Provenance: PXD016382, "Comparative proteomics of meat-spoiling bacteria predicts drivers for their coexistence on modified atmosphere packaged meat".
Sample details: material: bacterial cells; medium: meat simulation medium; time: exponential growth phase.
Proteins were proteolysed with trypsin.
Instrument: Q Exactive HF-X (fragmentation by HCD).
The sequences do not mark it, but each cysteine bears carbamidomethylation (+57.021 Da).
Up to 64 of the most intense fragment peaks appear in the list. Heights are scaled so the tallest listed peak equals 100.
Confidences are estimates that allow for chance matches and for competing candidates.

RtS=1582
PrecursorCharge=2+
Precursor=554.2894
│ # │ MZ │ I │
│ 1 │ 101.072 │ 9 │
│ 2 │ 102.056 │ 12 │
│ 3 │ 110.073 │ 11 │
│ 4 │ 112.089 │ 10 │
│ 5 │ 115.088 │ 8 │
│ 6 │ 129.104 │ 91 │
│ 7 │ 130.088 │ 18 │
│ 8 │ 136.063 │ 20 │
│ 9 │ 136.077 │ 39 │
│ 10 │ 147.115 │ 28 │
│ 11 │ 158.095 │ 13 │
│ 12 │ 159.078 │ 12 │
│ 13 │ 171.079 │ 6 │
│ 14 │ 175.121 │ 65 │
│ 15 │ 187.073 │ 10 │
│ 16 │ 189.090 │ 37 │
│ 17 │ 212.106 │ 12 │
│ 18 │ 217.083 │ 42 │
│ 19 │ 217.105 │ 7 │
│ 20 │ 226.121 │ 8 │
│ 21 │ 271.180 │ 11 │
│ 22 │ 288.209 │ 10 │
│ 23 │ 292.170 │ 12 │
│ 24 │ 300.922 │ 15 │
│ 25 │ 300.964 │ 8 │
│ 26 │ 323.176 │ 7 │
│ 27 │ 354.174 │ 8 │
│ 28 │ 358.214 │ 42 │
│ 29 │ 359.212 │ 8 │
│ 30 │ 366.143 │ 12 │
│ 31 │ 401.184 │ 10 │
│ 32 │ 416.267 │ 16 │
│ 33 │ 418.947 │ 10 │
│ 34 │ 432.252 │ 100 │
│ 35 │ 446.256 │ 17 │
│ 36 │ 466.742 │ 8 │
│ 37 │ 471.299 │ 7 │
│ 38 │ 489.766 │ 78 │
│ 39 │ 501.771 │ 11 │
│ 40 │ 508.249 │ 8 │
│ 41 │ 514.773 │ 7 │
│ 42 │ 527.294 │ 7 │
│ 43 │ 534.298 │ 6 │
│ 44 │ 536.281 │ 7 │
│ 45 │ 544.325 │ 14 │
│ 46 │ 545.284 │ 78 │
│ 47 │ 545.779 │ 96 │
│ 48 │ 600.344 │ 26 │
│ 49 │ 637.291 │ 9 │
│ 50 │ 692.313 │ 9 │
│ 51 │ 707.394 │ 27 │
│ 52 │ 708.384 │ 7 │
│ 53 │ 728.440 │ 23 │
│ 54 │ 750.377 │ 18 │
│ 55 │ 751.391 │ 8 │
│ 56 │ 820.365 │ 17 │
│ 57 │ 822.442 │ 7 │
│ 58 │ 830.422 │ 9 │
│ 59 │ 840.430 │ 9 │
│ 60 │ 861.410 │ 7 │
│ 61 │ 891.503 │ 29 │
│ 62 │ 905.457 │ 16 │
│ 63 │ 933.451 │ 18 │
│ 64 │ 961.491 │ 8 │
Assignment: EDRYQQLR 99%
Modified residues: none; Elemental formula: C46H74N16O16; Calculated mass: 1106.5469 Da; Matched intensity: 53%; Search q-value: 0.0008; Source protein: Acetyl-coenzyme A carboxylase carboxyl transferase subunit alpha (accA, A0A1D2LE85); Species: Brochothrix thermosphacta
Peak labels: 101.072 Q immonium, 102.056 a1, 112.089 R-NH3 immonium, 136.077 Y immonium, 158.095 y1-NH3, 175.121 y1, 217.083 a2, 271.180 y2-NH3, 288.209 y2, 401.184 b3, 416.267 y3, 432.252 y6++, 489.766 y7++, 544.325 y4, 545.284 prec-H2O++, 545.779 prec-NH3++, 692.313 b5, 707.394 y5, 820.365 b6, 905.457 a7, 933.451 b7, 961.491 y7-NH3
Apparently also in the isolation window: SEYKELPNK (2+, m/z 554.30): 147.115 y1, 358.214 y3, 471.299 y4, 508.249 b4, 600.344 y5, 637.291 b5, 728.440 y6, 750.377 b6, 891.503 y7